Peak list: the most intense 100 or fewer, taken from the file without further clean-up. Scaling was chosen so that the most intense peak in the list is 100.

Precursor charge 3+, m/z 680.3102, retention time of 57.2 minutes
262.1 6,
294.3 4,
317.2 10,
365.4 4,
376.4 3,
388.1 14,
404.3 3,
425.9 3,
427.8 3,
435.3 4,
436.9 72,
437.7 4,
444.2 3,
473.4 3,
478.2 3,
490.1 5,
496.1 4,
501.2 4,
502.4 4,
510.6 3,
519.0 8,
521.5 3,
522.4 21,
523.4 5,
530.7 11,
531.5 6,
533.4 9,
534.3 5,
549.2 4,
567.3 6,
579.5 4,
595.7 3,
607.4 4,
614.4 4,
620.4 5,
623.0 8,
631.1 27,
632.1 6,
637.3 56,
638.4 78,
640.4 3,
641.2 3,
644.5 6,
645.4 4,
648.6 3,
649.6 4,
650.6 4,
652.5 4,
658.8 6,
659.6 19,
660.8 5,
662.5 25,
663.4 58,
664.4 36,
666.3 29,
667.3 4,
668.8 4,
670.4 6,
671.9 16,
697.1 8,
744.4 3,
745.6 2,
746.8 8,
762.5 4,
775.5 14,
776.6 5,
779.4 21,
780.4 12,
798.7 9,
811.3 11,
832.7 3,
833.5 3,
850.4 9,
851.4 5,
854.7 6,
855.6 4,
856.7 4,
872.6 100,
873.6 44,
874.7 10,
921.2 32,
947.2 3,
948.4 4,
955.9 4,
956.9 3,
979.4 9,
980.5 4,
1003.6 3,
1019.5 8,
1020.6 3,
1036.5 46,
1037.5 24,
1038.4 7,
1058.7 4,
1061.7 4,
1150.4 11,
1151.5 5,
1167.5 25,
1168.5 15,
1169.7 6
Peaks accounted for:
  404.3 y3 +RTK
  533.4 y4 +E
  662.5 y5 +E
  775.5 y6 +L
  872.6 y7 +P
  436.9 y7^2
  1003.6 y8 +M
  530.7 y9^2 +G
  631.1 y11^2 +AE
  798.7 y14^2 +YGD
  623.0 y16^3 +RD
  444.2 b3 +(+43.01)-ERD
  607.4 b4 +Y
  779.4 b6 +GD
  850.4 b7 +A
  979.4 b8 +E
  1036.5 b9 +G
  519.0 b9^2
  1167.5 b10 +M
  776.6 y6+i
  780.4 b6+i
  851.4 b7+i
  873.6 y7+i
  980.5 b8+i
  1037.5 b9+i
  1168.5 b10+i
Best candidate: (+43.01)-ERDYGDAEGMPLEERTK
Confidence: moderate, 80%

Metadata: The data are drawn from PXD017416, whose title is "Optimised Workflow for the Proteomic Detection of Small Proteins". Material from Bacillus subtilis subsp. subtilis str. 168 was analysed. Sample details: strain: 168 trp+; material: cells; extract: Lys-C digest; method: LTQ Orbitrap Elite, CID. Fragmentation type: CID. Expect fragment mass errors of up to 0.5 m/z.